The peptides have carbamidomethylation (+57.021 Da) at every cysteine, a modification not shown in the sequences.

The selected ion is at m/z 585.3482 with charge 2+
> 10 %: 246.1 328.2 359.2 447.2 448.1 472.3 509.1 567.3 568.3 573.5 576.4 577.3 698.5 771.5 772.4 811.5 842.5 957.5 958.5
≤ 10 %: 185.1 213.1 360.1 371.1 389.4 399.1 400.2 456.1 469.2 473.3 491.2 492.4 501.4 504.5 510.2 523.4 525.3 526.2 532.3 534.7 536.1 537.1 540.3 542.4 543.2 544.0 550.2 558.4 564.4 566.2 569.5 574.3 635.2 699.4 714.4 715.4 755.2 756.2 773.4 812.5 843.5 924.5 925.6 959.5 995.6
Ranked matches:
1. VLDAGELILAR: 99%
Precursor error: +0.2 ppm
Explained intensity: 58%
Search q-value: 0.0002
Protein: Small ribosomal subunit protein mS29 (CHLRE_03g176700v5, A0A2K3DXG4)
Residues: 361-371
Protein's organism: Chlamydomonas reinhardtii
Order taken from the database: V1-L2, E6-L7
Peak annotations: 185.1 a2; 213.1 b2; 246.1 y2; 328.2 b3; 359.2 y3; 360.1 y3 13C; 399.1 b4; 456.1 b5; 472.3 y4; 473.3 y4 13C; 567.3 b6-H2O; 576.4 parent-H2O²⁺; 698.5 b7; 699.4 b7 13C; 714.4 y6; 715.4 y6 13C; 771.5 y7; 772.4 y7 13C; 811.5 b8; 812.5 b8 13C; 842.5 y8; 843.5 y8 13C; 924.5 b9; 925.6 b9 13C; 957.5 y9; 958.5 y9 13C; 995.6 b10

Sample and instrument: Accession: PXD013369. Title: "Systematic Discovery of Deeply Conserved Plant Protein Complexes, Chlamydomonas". Sample origin: Chlamydomonas reinhardtii. Native lysis (liquid N2 grinding, freeze-thaw, NP40 buffer, sonication) or CelLytic PN nuclear extraction; SEC (BioSep-SEC-s4000) or mixed-bed ion exchange (PolyWAX-PolyWAX-PolyCAT); trypsin digestion (SP3 or in solution); C18 desalting; 75 min topspeed CID LC-MS/MS on Orbitrap Fusion or Fusion Lumos. Sample details: run type: fraction series; strain: UTEX 2337 (cell wall-less); material: whole cells; extract: nuclear extract (CelLytic PN kit); method: size exclusion fractionation (BioSep-SEC-s4000), Orbitrap Fusion; fraction: 14. The digestion used trypsin. Low-resolution MS/MS; allow 0.5 m/z on fragment masses.